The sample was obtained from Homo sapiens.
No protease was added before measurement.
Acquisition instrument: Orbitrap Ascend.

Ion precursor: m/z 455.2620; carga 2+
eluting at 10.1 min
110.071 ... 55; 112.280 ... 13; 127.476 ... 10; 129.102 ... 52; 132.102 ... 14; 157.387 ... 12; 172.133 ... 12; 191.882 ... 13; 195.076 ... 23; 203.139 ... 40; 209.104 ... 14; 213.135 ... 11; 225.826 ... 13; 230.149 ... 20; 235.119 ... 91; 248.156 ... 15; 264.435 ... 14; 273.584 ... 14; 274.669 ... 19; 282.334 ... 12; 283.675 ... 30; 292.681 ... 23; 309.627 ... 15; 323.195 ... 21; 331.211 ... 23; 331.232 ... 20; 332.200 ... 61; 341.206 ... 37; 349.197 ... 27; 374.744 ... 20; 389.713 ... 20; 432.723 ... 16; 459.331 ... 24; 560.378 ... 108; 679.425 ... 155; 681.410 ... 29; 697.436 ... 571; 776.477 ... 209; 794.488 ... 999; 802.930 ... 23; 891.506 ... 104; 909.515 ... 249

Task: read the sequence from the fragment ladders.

The 2+ precursor at m/z 455.2620 corresponds to a neutral mass of 908.509 Da.

The y ladder begins at 19.018 (water plus a proton) and is read from the C-terminus:
y1 132.102: +113.084 = L/I
y2 203.139: +71.037 = A
y3 331.232: +128.093 = K
y4 459.331: +128.099 = K
y5 560.378: +101.047 = T
y6 697.436: +137.058 = H
y7 794.488: +97.052 = P
What is left from the last y ion to MH+: 115.03 = D

Answer: the peptide is DPHTKKAL, with calculated mass 908.508 Da. Telling L from I takes more than these masses.

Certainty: near certain, 99%
Fragment ions: imm. H at 110.071, y1 at 132.102, b2-H2O at 195.076, y2 at 203.139, internal TK at 230.149, internal PH at 235.119, y3 at 331.232, b7++ at 389.713, y4 at 459.331, y5 at 560.378, y6-H2O at 679.425, y6 at 697.436, y7-H2O at 776.477, y7 at 794.488, precursor at 909.515